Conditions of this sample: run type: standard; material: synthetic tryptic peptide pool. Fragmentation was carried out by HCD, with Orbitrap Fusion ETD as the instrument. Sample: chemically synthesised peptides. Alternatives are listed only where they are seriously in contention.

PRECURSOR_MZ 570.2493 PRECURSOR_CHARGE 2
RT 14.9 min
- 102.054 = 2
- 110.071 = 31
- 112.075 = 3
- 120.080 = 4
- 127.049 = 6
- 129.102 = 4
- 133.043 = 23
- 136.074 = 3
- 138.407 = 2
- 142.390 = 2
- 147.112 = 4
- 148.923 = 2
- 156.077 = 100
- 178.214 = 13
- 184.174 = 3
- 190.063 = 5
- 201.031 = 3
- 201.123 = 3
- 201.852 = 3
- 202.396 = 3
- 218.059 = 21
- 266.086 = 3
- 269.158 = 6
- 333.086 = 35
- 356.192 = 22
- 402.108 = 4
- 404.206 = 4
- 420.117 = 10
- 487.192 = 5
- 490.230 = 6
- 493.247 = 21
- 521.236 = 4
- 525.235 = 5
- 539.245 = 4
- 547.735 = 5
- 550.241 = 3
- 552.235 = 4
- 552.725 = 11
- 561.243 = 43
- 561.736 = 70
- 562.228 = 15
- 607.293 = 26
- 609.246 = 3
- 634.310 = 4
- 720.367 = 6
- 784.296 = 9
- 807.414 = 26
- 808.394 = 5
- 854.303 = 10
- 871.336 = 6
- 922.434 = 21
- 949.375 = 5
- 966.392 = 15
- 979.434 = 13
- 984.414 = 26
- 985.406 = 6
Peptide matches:
#1 C(cam)GDSLNHSLH | 0.99
Formula: C45H70N16O17S; Precursor mass error: +1.3 ppm; Intensity explained: 81%; Backbone bonds with an ion: 9 of 9; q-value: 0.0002
Labelled peaks: 110.071 [Imm-H]; 133.043 [a1]; 156.077 [y1]; 190.063 [a2]; 201.123 [SL internal]; 218.059 [b2]; 269.158 [y2]; 333.086 [b3]; 356.192 [y3]; 402.108 [b4-H2O]; 404.206 [y7²⁺]; 420.117 [b4]; 490.230 [y9²⁺]; 493.247 [y4]; 561.243 [precursor-H2O²⁺]; 561.736 [precursor-NH3²⁺]; 562.228 [precursor-NH3²⁺ iso1]; 607.293 [y5]; 720.367 [y6]; 784.296 [b7]; 807.414 [y7]; 854.303 [b8-NH3]; 871.336 [b8]; 922.434 [y8]; 966.392 [b9-H2O]; 984.414 [b9]; 985.406 [b9 iso1]